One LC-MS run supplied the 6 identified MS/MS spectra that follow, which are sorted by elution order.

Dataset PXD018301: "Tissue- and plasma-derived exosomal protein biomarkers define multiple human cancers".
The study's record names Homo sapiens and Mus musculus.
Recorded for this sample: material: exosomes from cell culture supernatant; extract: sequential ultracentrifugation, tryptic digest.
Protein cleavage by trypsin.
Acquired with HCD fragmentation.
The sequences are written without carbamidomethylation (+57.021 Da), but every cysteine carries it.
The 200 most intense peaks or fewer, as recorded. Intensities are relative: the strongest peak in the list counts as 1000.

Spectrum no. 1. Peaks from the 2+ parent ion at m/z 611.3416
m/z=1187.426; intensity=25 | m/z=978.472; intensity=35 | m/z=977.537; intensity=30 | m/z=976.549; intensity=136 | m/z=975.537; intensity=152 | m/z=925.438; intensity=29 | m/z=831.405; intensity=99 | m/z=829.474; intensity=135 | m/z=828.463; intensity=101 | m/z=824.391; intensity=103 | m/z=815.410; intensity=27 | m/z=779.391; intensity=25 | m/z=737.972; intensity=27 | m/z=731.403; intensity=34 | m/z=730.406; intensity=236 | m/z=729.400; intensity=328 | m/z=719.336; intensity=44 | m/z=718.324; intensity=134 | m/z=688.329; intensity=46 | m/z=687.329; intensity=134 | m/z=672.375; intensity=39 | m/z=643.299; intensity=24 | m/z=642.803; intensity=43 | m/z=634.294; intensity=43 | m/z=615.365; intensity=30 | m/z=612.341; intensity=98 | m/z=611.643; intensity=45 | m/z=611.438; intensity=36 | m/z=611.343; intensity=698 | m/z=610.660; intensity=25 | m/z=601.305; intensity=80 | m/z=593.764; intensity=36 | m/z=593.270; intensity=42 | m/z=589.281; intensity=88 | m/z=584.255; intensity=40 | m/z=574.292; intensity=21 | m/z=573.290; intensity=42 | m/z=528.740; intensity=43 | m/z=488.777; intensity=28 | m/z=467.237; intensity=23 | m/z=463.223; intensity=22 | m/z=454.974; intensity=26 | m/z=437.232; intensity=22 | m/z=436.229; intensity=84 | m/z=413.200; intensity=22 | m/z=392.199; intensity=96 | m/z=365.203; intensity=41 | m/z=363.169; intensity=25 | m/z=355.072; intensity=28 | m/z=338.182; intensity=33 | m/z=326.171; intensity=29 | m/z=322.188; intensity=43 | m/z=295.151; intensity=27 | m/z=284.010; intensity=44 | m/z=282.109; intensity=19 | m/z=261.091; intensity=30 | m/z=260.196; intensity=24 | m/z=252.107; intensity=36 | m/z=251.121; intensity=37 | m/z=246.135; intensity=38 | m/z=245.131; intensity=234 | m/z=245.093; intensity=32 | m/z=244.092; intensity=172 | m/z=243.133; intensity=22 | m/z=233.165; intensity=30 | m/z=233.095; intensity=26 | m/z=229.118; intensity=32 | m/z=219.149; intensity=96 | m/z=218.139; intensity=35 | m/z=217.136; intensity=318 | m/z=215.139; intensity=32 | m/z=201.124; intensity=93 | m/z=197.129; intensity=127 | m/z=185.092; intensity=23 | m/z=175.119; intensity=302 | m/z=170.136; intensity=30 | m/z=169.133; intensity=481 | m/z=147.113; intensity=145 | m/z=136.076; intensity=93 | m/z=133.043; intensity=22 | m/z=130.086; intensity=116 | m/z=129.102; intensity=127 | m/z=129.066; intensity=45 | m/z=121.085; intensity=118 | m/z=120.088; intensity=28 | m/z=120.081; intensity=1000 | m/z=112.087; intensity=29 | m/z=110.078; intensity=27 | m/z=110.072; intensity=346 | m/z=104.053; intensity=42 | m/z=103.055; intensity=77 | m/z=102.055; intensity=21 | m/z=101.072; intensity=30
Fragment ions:
147.113 → y_1
672.375 → y_6
729.400 → y_7
365.203 → y_7++
828.463 → y_8
975.537 → y_9
245.131 → b_2
392.199 → b_3
129.102 → y_1-H2O
130.086 → y_1-NH3
217.136 → a_2
104.053 → immonium M
112.087 → immonium R-NH3
120.081 → immonium F
121.085 → immonium F isotope
218.139 → a_2 isotope
246.135 → b_2 isotope
730.406 → y_7 isotope
731.403 → y_7 2nd isotope
976.549 → y_9 isotope
ID: IMFVGGPNTRK picked at isotope +2 (fairly high)
Mods: none | Explained intensity: 40% | Stretches of unproven order: I1-M2, G6-R10

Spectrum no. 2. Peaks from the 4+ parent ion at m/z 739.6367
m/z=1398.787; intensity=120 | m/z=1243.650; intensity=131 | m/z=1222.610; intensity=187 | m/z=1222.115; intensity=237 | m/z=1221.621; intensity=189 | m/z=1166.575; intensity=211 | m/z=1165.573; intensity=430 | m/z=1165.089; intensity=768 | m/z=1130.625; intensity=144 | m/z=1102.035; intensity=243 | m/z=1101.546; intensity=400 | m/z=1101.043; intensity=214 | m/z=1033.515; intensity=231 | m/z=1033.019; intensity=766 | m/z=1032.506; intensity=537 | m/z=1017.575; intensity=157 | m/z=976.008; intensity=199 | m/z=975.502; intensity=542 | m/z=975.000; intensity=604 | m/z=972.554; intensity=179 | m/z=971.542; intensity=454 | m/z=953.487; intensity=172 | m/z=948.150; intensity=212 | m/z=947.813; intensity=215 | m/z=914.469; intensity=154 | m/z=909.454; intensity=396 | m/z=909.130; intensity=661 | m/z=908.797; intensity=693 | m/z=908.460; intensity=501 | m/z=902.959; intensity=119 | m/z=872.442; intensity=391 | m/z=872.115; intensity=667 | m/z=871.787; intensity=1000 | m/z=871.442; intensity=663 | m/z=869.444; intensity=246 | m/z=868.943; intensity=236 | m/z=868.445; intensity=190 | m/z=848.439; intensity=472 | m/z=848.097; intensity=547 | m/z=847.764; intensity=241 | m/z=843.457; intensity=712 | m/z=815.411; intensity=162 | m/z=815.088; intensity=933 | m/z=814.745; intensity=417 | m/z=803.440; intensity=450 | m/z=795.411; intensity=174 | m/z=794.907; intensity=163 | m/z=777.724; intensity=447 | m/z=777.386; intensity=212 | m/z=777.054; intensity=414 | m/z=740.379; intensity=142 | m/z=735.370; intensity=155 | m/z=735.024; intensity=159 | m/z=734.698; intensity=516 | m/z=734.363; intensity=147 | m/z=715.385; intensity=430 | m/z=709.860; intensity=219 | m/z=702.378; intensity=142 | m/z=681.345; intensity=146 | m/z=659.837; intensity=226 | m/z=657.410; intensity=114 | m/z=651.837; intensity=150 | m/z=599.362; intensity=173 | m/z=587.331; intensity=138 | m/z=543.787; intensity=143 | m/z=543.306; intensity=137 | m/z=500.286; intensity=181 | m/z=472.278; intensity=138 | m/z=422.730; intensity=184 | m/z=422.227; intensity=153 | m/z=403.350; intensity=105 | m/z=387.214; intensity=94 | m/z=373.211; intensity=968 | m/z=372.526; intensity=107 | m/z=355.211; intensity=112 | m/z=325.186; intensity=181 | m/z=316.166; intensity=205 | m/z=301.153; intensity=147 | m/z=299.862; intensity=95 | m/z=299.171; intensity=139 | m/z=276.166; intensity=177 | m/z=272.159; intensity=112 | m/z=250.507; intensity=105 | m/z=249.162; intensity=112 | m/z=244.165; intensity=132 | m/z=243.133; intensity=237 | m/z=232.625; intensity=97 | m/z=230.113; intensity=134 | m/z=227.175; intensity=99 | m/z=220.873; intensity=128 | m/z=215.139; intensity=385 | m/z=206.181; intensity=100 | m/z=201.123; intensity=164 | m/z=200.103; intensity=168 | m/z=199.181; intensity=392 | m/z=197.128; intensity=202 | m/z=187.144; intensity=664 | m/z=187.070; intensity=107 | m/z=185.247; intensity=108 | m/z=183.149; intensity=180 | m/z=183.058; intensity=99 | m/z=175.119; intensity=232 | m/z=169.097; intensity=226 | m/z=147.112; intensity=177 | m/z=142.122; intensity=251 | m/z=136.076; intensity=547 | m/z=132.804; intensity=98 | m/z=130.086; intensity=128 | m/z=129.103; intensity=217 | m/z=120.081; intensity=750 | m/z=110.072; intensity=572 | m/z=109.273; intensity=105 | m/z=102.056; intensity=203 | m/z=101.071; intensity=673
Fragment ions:
175.119 → y_1
803.440 → y_9
709.860 → y_14++
794.907 → y_16++
868.445 → y_17++
975.000 → y_20++
1032.506 → y_21++
1101.043 → y_22++
734.363 → y_22+++
1165.089 → y_24++
777.054 → y_24+++
1221.621 → y_25++
814.745 → y_25+++
847.764 → y_26+++
871.442 → y_27+++
947.813 → y_29+++
215.139 → b_2
908.460 → b_28+++
197.128 → b_2-H2O
325.186 → b_3-H2O
187.144 → a_2
272.159 → int(GTL)
299.171 → int(QAV)
101.071 → immonium Q
110.072 → immonium H
120.081 → immonium F
734.698 → y_22+++ isotope
777.386 → y_24+++ isotope
777.724 → y_24+++ 2nd isotope
795.411 → y_16++ isotope
848.097 → y_26+++ isotope
848.439 → y_26+++ 2nd isotope
868.943 → y_17++ isotope
869.444 → y_17++ 2nd isotope
908.797 → b_28+++ isotope
909.130 → b_28+++ 2nd isotope
948.150 → y_29+++ isotope
975.502 → y_20++ isotope
976.008 → y_20++ 2nd isotope
1101.546 → y_22++ isotope
1222.115 → y_25++ isotope
1222.610 → y_25++ 2nd isotope
ID: ITQAVLGAHDGGVFGLCALRDGTLVSGGGR picked at isotope +1 (high)
Mods: only the fixed ones | Explained intensity: 48% | Stretches of unproven order: G7-A8, G11-V13, G15-L16, C17-D21, G22-G28

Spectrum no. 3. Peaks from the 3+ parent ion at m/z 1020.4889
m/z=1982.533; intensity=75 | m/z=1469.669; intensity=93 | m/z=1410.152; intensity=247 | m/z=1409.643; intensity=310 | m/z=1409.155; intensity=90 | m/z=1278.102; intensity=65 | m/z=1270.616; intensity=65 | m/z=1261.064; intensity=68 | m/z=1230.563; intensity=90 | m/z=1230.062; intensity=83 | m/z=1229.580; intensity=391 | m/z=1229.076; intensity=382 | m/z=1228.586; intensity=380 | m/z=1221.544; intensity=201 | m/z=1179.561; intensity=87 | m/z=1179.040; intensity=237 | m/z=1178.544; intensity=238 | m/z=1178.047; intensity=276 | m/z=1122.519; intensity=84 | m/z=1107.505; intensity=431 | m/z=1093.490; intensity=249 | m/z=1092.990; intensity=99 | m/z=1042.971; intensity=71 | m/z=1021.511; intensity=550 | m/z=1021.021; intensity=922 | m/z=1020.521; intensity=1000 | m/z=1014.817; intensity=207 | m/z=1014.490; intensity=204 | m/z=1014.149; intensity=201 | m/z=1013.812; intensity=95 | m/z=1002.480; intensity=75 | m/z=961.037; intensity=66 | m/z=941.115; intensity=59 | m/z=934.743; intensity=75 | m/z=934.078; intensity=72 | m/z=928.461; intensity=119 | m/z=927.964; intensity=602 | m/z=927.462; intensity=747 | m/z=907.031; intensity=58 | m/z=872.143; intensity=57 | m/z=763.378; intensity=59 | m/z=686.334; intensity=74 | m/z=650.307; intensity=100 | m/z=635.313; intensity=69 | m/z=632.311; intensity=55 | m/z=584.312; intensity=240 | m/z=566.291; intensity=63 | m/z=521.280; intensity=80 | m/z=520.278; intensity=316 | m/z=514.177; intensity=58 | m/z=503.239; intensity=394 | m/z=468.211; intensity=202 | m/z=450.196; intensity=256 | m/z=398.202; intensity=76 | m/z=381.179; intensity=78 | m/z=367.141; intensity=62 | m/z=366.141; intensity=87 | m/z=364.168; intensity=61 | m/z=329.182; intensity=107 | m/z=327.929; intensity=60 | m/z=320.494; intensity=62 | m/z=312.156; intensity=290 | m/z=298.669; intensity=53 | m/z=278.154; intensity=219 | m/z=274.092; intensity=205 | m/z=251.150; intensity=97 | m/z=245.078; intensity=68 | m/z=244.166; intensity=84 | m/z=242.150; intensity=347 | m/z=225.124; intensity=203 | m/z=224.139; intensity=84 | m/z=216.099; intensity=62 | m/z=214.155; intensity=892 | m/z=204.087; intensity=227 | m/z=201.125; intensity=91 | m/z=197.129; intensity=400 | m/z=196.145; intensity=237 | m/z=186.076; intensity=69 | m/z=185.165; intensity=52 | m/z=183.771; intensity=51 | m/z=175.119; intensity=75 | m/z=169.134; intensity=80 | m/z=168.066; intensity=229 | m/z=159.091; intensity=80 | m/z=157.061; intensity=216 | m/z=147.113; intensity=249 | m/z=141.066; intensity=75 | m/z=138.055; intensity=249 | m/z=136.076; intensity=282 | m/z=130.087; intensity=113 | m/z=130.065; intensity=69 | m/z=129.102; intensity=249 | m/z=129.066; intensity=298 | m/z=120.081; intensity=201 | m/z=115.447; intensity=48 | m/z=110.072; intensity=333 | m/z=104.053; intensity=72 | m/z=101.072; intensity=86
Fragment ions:
147.113 → y_1
278.154 → y_2
520.278 → y_4
635.313 → y_5
1469.669 → y_11
1092.990 → y_17++
1178.047 → y_19++
1228.586 → y_20++
1278.102 → y_21++
242.150 → b_2
329.182 → b_3
503.239 → b_5
129.102 → y_1-H2O
130.087 → y_1-NH3
224.139 → b_2-H2O
225.124 → b_2-NH3
312.156 → b_3-NH3
398.202 → b_4-H2O
584.312 → b_6-H2O
686.334 → b_7-NH3
1261.064 → b_22-NH3++
101.072 → a_1
214.155 → a_2
1013.812 → parent-H2O+++
1014.149 → parent-NH3+++
201.125 → int(LS)
216.099 → int(TN)
245.078 → int(DE)
104.053 → immonium M
136.076 → immonium Y
521.280 → y_4 isotope
1014.490 → parent-NH3+++ isotope
1014.817 → parent-NH3+++ 2nd isotope
1093.490 → y_17++ isotope
1178.544 → y_19++ isotope
1179.040 → y_19++ 2nd isotope
ID: QLSSSVTGLTNIEEENCQRYLDELMK picked at isotope +2 (fairly high)
Mods: only the fixed ones | Explained intensity: 38% | Stretches of unproven order: Q1-L2, G8-L9, T10-E15, N16-L21, E23-L24

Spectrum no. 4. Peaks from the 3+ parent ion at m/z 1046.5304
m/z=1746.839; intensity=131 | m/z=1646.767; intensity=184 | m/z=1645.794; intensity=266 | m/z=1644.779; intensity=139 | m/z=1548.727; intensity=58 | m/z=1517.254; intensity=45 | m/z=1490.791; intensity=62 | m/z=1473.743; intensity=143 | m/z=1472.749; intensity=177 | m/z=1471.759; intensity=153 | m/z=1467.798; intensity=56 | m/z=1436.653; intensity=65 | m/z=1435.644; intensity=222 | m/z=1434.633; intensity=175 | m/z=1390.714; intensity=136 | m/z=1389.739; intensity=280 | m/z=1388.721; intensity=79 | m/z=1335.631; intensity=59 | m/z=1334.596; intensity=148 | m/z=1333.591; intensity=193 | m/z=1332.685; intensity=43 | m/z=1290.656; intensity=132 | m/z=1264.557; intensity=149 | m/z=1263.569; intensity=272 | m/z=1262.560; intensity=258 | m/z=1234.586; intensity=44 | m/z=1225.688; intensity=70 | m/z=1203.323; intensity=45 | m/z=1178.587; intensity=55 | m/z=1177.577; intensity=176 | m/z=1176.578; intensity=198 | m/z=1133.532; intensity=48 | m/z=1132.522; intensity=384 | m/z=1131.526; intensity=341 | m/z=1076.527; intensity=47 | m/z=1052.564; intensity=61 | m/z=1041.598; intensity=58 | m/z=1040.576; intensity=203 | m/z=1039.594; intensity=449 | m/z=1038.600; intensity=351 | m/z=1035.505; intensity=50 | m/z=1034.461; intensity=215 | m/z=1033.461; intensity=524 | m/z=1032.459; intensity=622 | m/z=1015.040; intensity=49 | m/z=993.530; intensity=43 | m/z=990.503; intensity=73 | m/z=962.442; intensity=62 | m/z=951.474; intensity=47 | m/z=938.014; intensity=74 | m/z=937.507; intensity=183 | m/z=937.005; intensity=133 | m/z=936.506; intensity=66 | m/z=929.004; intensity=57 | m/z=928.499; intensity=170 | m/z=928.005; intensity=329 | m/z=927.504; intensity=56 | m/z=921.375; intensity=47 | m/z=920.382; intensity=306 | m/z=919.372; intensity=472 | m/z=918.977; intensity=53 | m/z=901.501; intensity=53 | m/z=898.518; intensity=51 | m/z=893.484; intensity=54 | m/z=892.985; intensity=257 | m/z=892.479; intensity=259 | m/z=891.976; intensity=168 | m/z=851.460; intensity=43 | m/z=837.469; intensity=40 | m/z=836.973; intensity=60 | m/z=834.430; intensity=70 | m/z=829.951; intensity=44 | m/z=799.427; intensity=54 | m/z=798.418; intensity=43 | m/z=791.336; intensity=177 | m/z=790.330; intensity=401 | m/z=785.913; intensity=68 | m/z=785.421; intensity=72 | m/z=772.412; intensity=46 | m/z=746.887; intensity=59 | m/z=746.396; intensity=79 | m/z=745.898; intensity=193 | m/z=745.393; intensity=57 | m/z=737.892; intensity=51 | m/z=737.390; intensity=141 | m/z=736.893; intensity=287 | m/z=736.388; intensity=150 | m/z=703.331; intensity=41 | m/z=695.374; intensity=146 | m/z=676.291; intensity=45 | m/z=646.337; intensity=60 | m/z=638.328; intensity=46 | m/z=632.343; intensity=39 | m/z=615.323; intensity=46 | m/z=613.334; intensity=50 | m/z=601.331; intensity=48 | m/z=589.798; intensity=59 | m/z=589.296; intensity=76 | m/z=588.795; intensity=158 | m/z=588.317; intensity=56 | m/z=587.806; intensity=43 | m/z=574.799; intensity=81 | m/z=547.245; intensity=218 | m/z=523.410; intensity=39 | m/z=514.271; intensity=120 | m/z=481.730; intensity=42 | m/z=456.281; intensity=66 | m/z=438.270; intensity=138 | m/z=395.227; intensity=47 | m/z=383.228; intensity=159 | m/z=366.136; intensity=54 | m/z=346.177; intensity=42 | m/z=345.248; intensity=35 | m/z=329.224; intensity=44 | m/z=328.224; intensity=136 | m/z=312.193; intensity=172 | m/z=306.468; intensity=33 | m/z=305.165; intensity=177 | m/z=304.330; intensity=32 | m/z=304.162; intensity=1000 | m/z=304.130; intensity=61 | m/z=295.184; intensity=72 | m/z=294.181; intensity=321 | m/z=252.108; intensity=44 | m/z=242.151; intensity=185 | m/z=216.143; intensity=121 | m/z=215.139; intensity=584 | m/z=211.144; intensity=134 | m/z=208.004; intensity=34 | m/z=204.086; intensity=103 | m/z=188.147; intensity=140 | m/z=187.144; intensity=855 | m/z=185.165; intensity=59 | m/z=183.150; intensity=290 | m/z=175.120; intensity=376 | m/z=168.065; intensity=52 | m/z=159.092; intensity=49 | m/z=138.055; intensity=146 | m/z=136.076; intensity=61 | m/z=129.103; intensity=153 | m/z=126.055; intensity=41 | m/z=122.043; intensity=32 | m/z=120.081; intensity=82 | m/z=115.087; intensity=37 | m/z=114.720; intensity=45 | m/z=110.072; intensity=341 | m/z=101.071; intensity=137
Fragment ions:
175.120 → y_1
304.162 → y_2
547.245 → y_5
1264.557 → y_11
1646.767 → y_15
215.139 → b_2
328.224 → b_3
456.281 → b_4
1176.578 → b_10
588.795 → b_10++
1388.721 → b_12
745.393 → b_13++
936.506 → b_17++
438.270 → b_4-H2O
1471.759 → b_13-H2O
1472.749 → b_13-NH3
736.388 → b_13-H2O++
891.976 → b_16-H2O++
892.479 → b_16-NH3++
927.504 → b_17-H2O++
187.144 → a_2
294.181 → int(TPL-H2O)
312.193 → int(TPL)
383.228 → int(PLTA)
101.071 → immonium Q
110.072 → immonium H
188.147 → a_2 isotope
216.143 → b_2 isotope
295.184 → int(TPL-H2O) isotope
305.165 → y_2 isotope
329.224 → b_3 isotope
589.296 → b_10++ isotope
589.798 → b_10++ 2nd isotope
736.893 → b_13-H2O++ isotope
737.390 → b_13-H2O++ 2nd isotope
737.892 → b_13-H2O++ 3rd isotope
745.898 → b_13++ isotope
746.396 → b_13++ 2nd isotope
892.985 → b_16-NH3++ isotope
893.484 → b_16-NH3++ 2nd isotope
928.005 → b_17-H2O++ isotope
928.499 → b_17-H2O++ 2nd isotope
929.004 → b_17-H2O++ 3rd isotope
937.005 → b_17++ isotope
937.507 → b_17++ 2nd isotope
938.014 → b_17++ 3rd isotope
1177.577 → b_10 isotope
1178.587 → b_10 2nd isotope
1473.743 → b_13-NH3 isotope
ID: TILQMSLDHHIVTPLTAM(ox)VIENDAGDER picked at isotope +2 (fairly high)
Mods: oxidation on M18 | Explained intensity: 45% | Stretches of unproven order: T1-I2, M5-H10, I11-V12, P14-A17, M18-D23, A24-D26

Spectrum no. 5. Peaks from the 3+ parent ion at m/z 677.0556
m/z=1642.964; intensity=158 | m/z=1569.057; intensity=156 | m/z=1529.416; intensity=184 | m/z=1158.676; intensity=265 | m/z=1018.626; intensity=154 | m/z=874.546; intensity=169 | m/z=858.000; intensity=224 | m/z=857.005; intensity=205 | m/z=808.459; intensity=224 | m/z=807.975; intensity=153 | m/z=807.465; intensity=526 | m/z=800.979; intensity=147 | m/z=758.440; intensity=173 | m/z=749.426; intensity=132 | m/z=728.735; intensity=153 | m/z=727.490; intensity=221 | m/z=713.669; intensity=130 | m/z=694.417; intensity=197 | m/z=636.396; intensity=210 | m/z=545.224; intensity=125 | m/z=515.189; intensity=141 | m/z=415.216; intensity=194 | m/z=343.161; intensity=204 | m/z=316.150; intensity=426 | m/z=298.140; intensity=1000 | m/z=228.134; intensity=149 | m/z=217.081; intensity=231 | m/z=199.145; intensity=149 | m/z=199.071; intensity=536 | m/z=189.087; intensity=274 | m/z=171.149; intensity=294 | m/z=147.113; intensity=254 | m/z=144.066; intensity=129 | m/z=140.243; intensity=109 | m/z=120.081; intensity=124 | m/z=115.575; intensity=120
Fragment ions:
147.113 → y_1
727.490 → y_6
874.546 → y_7
636.396 → y_11++
807.465 → y_14++
857.005 → y_15++
217.081 → b_2
316.150 → b_3
415.216 → b_4
749.426 → y_13-NH3++
199.071 → b_2-H2O
298.140 → b_3-H2O
189.087 → a_2
171.149 → int(VV-CO)
199.145 → int(VV)
228.134 → int(VQ)
343.161 → int(VQD)
120.081 → immonium F
ID: DTVVVQDLGNIFTRLPLK picked at isotope +1 (fairly high)
Mods: none | Explained intensity: 64% | Stretches of unproven order: D1-T2, V5-D7, L8-I11, T13-L17

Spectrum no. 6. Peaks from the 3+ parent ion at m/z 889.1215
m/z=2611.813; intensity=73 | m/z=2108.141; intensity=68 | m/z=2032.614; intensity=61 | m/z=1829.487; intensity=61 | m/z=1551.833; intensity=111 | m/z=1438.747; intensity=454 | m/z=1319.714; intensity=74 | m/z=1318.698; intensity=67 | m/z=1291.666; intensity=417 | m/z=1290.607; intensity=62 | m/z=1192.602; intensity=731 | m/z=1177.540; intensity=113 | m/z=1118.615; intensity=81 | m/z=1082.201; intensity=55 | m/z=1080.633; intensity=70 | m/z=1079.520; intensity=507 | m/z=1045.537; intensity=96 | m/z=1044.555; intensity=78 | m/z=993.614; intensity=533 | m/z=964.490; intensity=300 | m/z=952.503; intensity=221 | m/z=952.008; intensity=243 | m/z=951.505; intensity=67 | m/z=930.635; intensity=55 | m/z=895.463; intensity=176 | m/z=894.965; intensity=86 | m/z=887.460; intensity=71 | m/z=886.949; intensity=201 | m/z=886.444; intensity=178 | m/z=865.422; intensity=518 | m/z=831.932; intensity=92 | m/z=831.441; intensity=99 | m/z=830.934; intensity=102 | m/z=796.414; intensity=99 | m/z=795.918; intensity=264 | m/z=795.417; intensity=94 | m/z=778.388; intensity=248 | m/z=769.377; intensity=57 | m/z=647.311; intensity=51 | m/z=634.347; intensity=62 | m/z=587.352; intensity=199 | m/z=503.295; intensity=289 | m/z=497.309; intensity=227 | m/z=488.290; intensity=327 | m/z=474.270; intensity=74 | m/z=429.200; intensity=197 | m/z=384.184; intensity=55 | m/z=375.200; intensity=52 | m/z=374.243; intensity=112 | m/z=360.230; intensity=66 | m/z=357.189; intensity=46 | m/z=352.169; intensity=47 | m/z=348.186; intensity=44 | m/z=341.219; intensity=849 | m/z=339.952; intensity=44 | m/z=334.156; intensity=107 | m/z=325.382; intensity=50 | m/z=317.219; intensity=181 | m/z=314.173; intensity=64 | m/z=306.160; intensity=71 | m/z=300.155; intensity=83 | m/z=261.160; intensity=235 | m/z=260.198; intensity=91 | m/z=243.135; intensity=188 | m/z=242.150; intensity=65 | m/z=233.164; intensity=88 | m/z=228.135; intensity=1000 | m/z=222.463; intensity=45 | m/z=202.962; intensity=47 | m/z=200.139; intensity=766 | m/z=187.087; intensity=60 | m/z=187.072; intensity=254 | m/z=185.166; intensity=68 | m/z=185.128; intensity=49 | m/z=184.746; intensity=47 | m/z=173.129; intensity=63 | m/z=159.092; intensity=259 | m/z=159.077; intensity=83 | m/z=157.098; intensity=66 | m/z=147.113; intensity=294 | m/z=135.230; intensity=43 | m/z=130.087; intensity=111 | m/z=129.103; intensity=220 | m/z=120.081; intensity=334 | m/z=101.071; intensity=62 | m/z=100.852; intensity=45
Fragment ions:
147.113 → y_1
260.198 → y_2
374.243 → y_3
1318.698 → y_11
795.417 → y_14++
830.934 → y_15++
894.965 → y_16++
951.505 → y_17++
1044.555 → y_18++
187.072 → b_2
300.155 → b_3
429.200 → b_4
129.103 → y_1-H2O
130.087 → y_1-NH3
243.135 → y_4-H2O++
357.189 → y_6-H2O++
886.444 → y_16-NH3++
159.077 → a_2
101.071 → immonium Q
120.081 → immonium F
159.092 → immonium W
795.918 → y_14++ isotope
796.414 → y_14++ 2nd isotope
831.441 → y_15++ isotope
886.949 → y_16-NH3++ isotope
895.463 → y_16++ isotope
952.008 → y_17++ isotope
952.503 → y_17++ 2nd isotope
ID: DALEFWLQAGVDGFQVRDIENLK picked at isotope +2 (high)
Mods: none | Explained intensity: 29% | Stretches of unproven order: D1-A2, G10-D12, G13-E20